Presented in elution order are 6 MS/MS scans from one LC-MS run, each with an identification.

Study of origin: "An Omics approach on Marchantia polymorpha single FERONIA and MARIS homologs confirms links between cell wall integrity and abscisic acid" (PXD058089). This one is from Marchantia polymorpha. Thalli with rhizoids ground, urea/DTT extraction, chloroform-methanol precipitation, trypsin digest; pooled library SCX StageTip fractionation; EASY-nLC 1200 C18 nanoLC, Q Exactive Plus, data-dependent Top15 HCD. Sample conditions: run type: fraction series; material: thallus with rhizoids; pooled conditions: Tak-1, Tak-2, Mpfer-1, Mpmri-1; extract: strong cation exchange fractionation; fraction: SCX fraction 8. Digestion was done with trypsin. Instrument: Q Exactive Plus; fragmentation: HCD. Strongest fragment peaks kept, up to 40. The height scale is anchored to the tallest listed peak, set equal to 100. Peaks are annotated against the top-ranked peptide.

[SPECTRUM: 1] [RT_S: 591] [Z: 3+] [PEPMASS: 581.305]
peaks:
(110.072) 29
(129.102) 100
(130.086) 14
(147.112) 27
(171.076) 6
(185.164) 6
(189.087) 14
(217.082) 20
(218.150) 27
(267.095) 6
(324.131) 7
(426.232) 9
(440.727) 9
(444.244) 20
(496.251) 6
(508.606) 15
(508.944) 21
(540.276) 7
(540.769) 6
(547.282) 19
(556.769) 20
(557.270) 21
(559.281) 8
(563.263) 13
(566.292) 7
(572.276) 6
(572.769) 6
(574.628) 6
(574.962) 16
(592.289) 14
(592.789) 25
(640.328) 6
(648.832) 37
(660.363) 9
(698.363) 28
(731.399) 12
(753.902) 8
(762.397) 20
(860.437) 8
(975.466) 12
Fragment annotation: 147.112 -> y1 +K, 218.150 -> y2 +A, 660.363 -> y6, 731.399 -> y7 +A, 860.437 -> y8 +E, 975.466 -> y9 +D, 556.769 -> y10++ +H, 592.289 -> y11++ +A, 648.832 -> y12++ +I, 698.363 -> y13++ +V, 508.606 -> y14+++ +K, 217.082 -> b2 +TD, 444.244 -> b4 +KV, 440.727 -> b8++, 540.769 -> b10++ +EA, 129.102 -> y1-H2O, 130.086 -> y1-NH3, 640.328 -> y12-NH3++, 753.902 -> y14-NH3++, 426.232 -> b4-H2O, 496.251 -> b9-H2O++, 189.087 -> a2, 574.628 -> parent-H2O+++, 574.962 -> parent-NH3+++, 324.131 -> AHD internal, 110.072 -> immonium H, 508.944 -> y14+++ 13C, 557.270 -> y10++ 13C, 592.789 -> y11++ 13C
Peptide call: TDKVIAHDEAGKQEAK isolated at M+2 (high)

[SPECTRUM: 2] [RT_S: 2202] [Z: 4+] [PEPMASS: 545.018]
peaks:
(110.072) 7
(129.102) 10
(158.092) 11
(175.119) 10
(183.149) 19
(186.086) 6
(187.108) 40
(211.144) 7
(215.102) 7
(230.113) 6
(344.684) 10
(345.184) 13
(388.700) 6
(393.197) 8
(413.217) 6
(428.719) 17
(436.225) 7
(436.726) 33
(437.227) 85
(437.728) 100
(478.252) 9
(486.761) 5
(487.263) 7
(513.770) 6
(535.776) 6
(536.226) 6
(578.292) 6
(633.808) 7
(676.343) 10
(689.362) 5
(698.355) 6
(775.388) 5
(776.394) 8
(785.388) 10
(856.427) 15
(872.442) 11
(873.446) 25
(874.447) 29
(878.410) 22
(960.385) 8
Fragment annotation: 175.119 -> y1 +R, 698.355 -> y6, 785.388 -> y7 +S, 393.197 -> y7++, 856.427 -> y8 +A, 428.719 -> y8++, 478.252 -> y9++ +V, 513.770 -> y10++ +A, 578.292 -> y11++ +E, 186.086 -> b2 +NA, 633.808 -> y12-NH3++, 158.092 -> a2, 110.072 -> immonium H
Peptide call: NAPHEGSVTQEAVASGHVTER isolated at M+1 (fairly high)

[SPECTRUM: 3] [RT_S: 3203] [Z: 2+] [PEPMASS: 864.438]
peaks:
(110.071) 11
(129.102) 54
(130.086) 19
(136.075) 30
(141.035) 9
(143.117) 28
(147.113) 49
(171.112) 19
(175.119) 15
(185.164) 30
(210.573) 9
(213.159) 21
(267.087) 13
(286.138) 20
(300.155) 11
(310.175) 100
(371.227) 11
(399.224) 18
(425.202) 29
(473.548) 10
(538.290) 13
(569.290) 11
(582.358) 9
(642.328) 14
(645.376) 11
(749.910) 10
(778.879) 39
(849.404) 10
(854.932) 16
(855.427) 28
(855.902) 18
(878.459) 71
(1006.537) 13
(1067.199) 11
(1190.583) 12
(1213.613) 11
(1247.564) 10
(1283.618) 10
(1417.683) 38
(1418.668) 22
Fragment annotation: 147.113 -> y1 +K, 310.175 -> y2 +Y, 425.202 -> y3 +D, 538.290 -> y4 +I, 878.459 -> y8, 642.328 -> y11++ +YNK, 778.879 -> y14++ +SGE, 171.112 -> b2 +GI, 849.404 -> b8, 1417.683 -> b14, 129.102 -> y1-H2O, 130.086 -> y1-NH3, 143.117 -> a2, 854.932 -> parent-H2O++, 855.427 -> parent-NH3++, 185.164 -> VI-CO internal, 213.159 -> VI internal, 569.290 -> PSGVID internal, 136.075 -> immonium Y
Peptide call: GISGEYNKPSGVIDYK isolated at M+1 (high)

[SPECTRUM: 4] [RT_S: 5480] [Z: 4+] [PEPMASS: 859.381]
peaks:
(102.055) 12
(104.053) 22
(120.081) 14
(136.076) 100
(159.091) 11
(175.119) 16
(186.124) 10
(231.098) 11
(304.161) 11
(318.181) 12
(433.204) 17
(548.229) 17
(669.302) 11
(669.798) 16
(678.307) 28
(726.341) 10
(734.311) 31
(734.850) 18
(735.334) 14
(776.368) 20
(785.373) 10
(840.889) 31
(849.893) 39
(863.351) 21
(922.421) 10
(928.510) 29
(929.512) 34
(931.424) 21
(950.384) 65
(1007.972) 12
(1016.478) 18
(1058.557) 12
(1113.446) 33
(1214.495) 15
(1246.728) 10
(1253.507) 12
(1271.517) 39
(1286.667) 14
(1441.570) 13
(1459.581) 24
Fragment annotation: 175.119 -> y1 +R, 304.161 -> y2 +E, 433.204 -> y3 +E, 548.229 -> y4 +D, 734.311 -> y5 +W, 863.351 -> y6 +E, 950.384 -> y7 +S, 1113.446 -> y8 +Y, 1214.495 -> y9 +T, 1271.517 -> y10 +G, 1459.581 -> y12 +GM, 678.307 -> b12++, 734.850 -> b13++ +I, 785.373 -> b14++ +T, 849.893 -> b15++ +E, 931.424 -> b16++ +Y, 1016.478 -> b18++ +LG, 1253.507 -> y10-H2O, 1441.570 -> y12-H2O, 669.302 -> b12-H2O++, 669.798 -> b12-NH3++, 726.341 -> b13-NH3++, 776.368 -> b14-H2O++, 840.889 -> b15-H2O++, 922.421 -> b16-H2O++, 1007.972 -> b18-NH3++, 231.098 -> TE internal, 102.055 -> immonium E, 104.053 -> immonium M, 136.076 -> immonium Y, 159.091 -> immonium W
Peptide call: QESDKHTETLDAITEYLGMGTYSEWDEER isolated at M+1 (high)

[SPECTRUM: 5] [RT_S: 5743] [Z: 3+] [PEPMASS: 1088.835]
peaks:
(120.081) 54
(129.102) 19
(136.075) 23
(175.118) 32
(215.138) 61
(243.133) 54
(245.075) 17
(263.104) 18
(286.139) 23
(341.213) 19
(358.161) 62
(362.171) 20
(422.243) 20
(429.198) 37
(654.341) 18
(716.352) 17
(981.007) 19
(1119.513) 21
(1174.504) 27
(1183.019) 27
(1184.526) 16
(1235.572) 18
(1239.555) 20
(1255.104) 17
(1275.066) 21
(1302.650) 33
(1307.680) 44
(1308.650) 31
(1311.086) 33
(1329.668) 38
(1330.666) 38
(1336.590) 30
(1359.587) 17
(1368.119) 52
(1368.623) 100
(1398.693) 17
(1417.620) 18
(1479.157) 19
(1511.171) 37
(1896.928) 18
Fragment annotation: 422.243 -> y3 +KM(ox)K, 1183.019 -> y19++, 1239.555 -> y20++ +I, 1275.066 -> y21++ +A, 1368.119 -> y23++ +DA, 243.133 -> b2 +IE, 358.161 -> b3 +D, 429.198 -> b4 +A, 129.102 -> y1-H2O, 1174.504 -> y19-NH3++, 1359.587 -> y23-NH3++, 1307.680 -> b12-H2O, 1308.650 -> b12-NH3, 215.138 -> a2, 245.075 -> ED internal, 263.104 -> FD internal, 286.139 -> DAV internal, 120.081 -> immonium F, 1368.623 -> y23++ 13C
Peptide call: IEDAVDAAIQWLDHNQLAESDEFDDKM(ox)K isolated at M+2 (fairly high)

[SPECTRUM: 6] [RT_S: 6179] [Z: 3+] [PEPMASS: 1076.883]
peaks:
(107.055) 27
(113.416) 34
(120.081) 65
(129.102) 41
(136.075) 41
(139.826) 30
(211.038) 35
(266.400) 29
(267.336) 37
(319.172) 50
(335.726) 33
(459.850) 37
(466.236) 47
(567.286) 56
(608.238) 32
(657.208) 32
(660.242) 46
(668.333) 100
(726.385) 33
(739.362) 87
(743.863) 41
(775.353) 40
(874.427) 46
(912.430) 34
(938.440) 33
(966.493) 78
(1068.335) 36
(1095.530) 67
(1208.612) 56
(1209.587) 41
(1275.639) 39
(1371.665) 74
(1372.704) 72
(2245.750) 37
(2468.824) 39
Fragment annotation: 319.172 -> y3 +GSR, 466.236 -> y4 +F, 567.286 -> y5 +T, 668.333 -> y6 +T, 739.362 -> y7 +A, 966.493 -> y9 +NL, 1095.530 -> y10 +E, 1208.612 -> y11 +L, 1371.665 -> y12 +Y, 775.353 -> b7, 874.427 -> b8 +V, 120.081 -> immonium F, 136.075 -> immonium Y
Peptide call: TLESNMVVAGGGAVEAALSVYLENLATTFGSR isolated at M+1 (fairly high)